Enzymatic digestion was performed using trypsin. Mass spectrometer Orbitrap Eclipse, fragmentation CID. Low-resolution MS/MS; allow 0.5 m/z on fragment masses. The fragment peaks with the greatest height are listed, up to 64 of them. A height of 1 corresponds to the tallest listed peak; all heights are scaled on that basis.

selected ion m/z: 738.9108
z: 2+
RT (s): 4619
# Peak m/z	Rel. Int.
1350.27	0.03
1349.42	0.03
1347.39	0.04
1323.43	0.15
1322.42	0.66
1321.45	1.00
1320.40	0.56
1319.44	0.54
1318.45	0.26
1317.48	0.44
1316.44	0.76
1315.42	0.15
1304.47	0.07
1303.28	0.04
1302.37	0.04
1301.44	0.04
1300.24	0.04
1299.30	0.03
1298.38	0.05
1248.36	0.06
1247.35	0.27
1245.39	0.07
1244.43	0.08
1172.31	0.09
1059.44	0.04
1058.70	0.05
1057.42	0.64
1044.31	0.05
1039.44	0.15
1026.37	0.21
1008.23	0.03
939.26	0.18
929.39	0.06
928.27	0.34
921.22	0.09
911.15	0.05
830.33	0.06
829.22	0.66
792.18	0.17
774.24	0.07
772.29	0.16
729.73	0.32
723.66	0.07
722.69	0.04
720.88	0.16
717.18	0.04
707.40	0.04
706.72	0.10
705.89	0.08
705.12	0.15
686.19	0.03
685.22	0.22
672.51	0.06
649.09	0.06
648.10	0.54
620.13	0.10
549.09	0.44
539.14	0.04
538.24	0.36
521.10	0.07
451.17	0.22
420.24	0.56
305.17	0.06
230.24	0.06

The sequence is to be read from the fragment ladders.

The precursor's neutral mass is 1475.807 Da, given m/z 738.9108 and charge 2+.

The y-ion series, read from the C-terminus, with a start of 19.018 (water plus a proton):
y1 451.17: +432.15 = K(+304.21)
y2 538.24: +87.07 = S
y3 685.22: +146.98 = F
y4 772.29: +87.07 = S
y5 829.22: +56.93 = G
y6 928.27: +99.05 = V
y7 1057.42: +129.15 = E
Last y ion to whole peptide (MH+): 419.39 = D with the terminal +304.21

b series (read from the N-terminus; start 1.007, a proton):
b1 420.24: +419.23 = D with the terminal +304.21
b2 549.09: +128.85 = E
b3 648.10: +99.01 = V
b4 705.12: +57.02 = G
b5 792.18: +87.06 = S
b6 939.26: +147.08 = F
b7 1026.37: +87.11 = S
Taking water and the last b ion from MH+ leaves 432.43 = K(+304.21)

The matched peptide reads (tmtpro)-DEVGSFSK(tmtpro) and has a calculated mass of 1475.812 Da.

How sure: near certain
Annotation:
m/z 451.17: y1
m/z 538.24: y2
m/z 685.22: y3
m/z 772.29: y4
m/z 829.22: y5
m/z 928.27: y6
m/z 1057.42: y7
m/z 420.24: b1
m/z 549.09: b2
m/z 648.10: b3
m/z 705.12: b4
m/z 792.18: b5
m/z 939.26: b6
m/z 1026.37: b7
m/z 1039.44: y7-18
m/z 774.24: b5-18
m/z 921.22: b6-18
m/z 1008.23: b7-18
m/z 620.13: a3
m/z 729.73: precursor-18(2+)
m/z 539.14: y2 isotope
m/z 649.09: b3 isotope
m/z 686.19: y3 isotope
m/z 830.33: y5 isotope
m/z 929.39: y6 isotope